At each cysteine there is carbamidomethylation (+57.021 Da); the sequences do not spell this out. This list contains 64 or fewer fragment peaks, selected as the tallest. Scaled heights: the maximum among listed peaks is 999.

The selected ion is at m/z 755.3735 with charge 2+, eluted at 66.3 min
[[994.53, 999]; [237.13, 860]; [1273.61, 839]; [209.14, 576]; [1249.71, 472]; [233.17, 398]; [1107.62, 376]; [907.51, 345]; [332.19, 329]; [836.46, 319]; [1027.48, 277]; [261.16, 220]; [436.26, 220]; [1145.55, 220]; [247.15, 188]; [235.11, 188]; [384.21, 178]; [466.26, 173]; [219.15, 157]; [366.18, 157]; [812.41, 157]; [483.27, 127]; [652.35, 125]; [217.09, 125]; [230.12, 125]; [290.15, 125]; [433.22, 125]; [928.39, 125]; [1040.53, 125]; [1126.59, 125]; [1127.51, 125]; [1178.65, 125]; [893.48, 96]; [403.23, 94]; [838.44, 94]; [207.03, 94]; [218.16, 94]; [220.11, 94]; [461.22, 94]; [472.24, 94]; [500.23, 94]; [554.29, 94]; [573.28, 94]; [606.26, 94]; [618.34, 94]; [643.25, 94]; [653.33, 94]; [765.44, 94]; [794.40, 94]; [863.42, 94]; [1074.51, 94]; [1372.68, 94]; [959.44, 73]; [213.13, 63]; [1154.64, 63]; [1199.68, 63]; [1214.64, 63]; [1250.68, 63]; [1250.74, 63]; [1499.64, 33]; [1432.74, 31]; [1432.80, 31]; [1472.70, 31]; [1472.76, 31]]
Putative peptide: HVFVVDDFDAFAK - 0.99
Mods: none
Molecular formula: C72H100N16O20
Monoisotopic mass: 1508.7300 Da
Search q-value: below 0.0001
Observed mass: 1508.732 Da
Order not shown by the fragments: F8-D9, A12-K13
Peaks accounted for:
ion	m/z
a2	209.14
y2	218.16
b2	237.13
b3	384.21
y4	436.26
b4	483.27
b10++	573.28
b7-H2O	794.40
b7	812.41
y8	928.39
y9	1027.48
b9	1074.51
b10-H2O	1127.51
b10	1145.55
y11	1273.61
y12	1372.68

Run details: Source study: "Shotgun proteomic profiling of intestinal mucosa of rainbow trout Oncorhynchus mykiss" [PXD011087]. Biological source: Oncorhynchus mykiss. Sample details: material: posterior intestinal mucosa; treatment: mock exposure (sterile tryptic soya broth); time: 3 days post exposure; extract: FASP tryptic digest. Enzymatic digestion was performed using trypsin. Measured on TripleTOF 5600.